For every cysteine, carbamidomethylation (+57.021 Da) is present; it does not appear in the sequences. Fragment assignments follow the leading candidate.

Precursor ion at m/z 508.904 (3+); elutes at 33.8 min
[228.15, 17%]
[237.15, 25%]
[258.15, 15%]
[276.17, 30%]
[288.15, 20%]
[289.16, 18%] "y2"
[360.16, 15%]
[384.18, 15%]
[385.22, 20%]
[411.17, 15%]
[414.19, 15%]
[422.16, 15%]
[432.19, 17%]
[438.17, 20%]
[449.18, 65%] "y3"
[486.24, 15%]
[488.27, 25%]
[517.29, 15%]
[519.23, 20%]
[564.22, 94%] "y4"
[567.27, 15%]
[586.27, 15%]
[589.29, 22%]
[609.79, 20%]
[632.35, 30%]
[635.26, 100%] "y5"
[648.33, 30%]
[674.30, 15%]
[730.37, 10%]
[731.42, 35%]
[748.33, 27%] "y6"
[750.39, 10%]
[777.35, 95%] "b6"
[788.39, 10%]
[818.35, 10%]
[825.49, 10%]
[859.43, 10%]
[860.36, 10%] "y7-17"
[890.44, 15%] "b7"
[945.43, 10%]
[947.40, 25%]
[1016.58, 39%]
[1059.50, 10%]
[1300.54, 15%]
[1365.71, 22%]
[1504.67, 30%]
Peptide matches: {"VHFTYEIADCNR": 0.90}
Theoretical neutral mass: 1523.6827 Da; Intensity explained: 37%; Bond coverage: 5 of 11; From protein: Cubilin (Cubn, Q9JLB4); Observed mass: 1523.690 Da

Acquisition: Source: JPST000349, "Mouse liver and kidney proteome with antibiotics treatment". Derived from Mus musculus. The study asks how dysbiosis (altered gut flora, for example after antibiotic treatment) changes protein levels in mouse liver and kidney, focusing on drug-metabolizing enzymes and transporters relevant to pharmacokinetics. Conditions of this sample: material: kidney. Proteins were digested with trypsin. Tandem mass spectra were obtained on TripleTOF 5600.